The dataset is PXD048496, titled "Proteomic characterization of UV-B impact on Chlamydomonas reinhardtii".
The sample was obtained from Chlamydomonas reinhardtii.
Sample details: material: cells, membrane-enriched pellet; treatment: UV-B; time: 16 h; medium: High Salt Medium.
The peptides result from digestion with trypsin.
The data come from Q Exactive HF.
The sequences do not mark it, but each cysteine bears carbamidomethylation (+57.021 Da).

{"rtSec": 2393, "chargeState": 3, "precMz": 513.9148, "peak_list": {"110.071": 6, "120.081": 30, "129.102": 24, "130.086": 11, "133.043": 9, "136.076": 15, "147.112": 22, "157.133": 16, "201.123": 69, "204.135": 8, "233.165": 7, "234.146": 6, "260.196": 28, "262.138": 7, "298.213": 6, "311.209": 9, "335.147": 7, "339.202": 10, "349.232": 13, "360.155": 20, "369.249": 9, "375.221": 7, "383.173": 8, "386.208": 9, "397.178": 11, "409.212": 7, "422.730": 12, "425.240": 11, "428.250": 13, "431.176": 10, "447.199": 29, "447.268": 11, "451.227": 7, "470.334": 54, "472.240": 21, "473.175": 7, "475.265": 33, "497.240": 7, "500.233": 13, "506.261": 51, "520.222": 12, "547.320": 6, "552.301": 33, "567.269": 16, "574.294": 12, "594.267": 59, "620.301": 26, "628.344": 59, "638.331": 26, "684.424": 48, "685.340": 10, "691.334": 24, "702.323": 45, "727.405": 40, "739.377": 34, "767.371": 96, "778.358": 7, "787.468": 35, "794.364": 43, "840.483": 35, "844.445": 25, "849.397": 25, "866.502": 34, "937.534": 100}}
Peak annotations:
147.112 y1 +K
262.138 y2 +D
409.212 y3 +F
506.261 y4 +P
620.301 y5 +N
691.334 y6 +A
472.240 b4
702.323 b6 +TE
849.397 b7 +F
129.102 y1-18
130.086 y1-17
339.202 b3-18
120.081 immonium F
Leading candidate: KLDDTEFANPFDK (confident, 99%)
Chemical formula: C69H102N16O24
Mass error: -1.8 ppm
Order taken from the database: K1-D4, T5-E6